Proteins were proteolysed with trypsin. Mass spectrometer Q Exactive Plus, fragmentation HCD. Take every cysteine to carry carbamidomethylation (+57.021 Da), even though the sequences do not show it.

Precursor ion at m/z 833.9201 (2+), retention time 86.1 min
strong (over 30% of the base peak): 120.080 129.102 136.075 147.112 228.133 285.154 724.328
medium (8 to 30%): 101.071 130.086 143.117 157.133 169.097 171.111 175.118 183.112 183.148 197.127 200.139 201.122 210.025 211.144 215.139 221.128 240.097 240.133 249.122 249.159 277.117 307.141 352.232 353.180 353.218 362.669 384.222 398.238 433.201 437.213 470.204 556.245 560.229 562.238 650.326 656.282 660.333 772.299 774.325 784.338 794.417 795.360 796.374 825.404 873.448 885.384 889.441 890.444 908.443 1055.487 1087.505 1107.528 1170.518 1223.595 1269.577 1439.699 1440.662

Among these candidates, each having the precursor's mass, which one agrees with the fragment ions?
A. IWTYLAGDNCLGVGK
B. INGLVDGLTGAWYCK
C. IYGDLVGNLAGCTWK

B; INGLVDGLTGAWYCK.

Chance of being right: 99%
Fragment matches: 136.075: imm(Y), 285.154: b3, 129.102: y1-H2O, 147.112: y1, 228.133: b2, 1170.518: y10, 1269.577: y11, 885.384: y7, 656.282: y4, 1055.487: y9, 130.086: y1-NH3, 470.204: y3, 825.404: precursor-NH3^2+, 200.139: a2, 384.222: internal NGLV, 307.141: y2, 784.338: y6, 398.238: b4, 1439.699: y13